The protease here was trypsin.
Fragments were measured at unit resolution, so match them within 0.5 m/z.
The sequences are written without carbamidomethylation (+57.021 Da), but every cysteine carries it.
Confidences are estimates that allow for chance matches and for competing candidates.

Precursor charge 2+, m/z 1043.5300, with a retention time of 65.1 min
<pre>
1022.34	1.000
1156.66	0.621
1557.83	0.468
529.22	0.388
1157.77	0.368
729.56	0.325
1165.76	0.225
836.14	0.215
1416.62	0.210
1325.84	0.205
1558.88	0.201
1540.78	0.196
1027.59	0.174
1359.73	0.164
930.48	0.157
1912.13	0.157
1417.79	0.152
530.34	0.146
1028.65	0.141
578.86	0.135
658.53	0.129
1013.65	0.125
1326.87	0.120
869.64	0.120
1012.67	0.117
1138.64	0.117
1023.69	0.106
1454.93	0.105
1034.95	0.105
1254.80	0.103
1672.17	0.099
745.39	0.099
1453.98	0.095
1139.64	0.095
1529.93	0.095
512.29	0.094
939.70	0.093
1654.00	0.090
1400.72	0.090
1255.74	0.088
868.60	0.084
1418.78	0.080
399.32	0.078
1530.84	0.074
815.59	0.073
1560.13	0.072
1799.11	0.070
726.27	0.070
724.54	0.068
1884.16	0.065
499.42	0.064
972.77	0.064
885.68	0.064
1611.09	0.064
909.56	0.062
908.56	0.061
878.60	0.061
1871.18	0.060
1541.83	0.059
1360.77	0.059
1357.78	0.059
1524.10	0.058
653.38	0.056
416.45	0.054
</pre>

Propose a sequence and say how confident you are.
AQSELSGAADEAARAEIQIR [almost certain]

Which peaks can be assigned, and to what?
ion	m/z
y(3)	416.45
b(5)-NH3	512.29
b(5) or y(4)	529.22
y(10)++	578.86
y(5)	658.53
b(8)-H2O	726.27
y(6)	729.56
b(9)	815.59
y(16)++ or b(17)++	836.14
y(7)-NH3	868.60
y(7)	885.68
b(10)	930.48
y(8)-NH3	939.70
y(9)	1027.59
y(9) iso1	1028.65
y(10)-H2O	1138.64
y(10)-H2O iso1	1139.64
y(10)	1156.66
y(10) iso1	1157.77
y(11)-NH3	1254.80
y(11)-NH3 iso1	1255.74
y(12)-NH3	1325.84
y(12)-NH3 iso1	1326.87
b(14)	1357.78
a(15)	1400.72
b(16)-NH3 or y(15)-NH3	1540.78
y(15)	1557.83
y(15) iso1	1558.88
y(16)-NH3 or b(17)-NH3	1654.00
b(18)	1799.11
b(19)	1912.13

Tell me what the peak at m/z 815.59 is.
Identity of m/z 815.59: b(9) - the first 9 residues (AQSELSGAA), charge 1+.

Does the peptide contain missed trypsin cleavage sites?
missed=1; after R14.

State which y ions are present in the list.
y3, y5, y6, y7, y9, y10 and y15.

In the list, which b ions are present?
b9, b10, b14, b18 and b19.